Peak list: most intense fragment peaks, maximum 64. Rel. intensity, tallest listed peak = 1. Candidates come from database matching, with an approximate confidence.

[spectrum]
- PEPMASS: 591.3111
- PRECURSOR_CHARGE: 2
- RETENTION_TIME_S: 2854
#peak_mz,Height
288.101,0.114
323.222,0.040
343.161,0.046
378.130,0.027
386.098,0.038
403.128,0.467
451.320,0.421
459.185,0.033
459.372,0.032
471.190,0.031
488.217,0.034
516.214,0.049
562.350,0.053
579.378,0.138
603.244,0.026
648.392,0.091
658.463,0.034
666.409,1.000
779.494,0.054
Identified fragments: 451.32 y1 | 579.38 y2 | 666.41 y3 | 779.49 y4 | 288.10 b2 | 403.13 b3 | 516.21 b4 | 603.24 b5 | 562.35 y2-NH3 | 386.10 b3-NH3 | 488.22 a4 | 343.16 int(NDI)
Top hit: (+42.01)-MNDISQK(+304.21) (confidence 0.99)
Mods: acetylation on the N-terminus and a TMTpro tag on K7
Chemical formula: C43[13C]7H85N11[15N]2O17S
Calculated monoisotopic mass: 1180.6083 Da
Share of listed intensity explained: 89%
Source protein: Nexilin (NEXN, Q0ZGT2)
Residues: 1-7

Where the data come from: The analysed material came from Homo sapiens. Sample conditions: run type: fraction series; extract: whole proteome (no phospho-enrichment); tmt channels: vehicle (DMSO) or ALK inhibitor (AL1), monoculture or coculture with fibroblasts, 4 replicates each; fraction: 06. Digestion was done with trypsin. Instrument of acquisition: Q Exactive.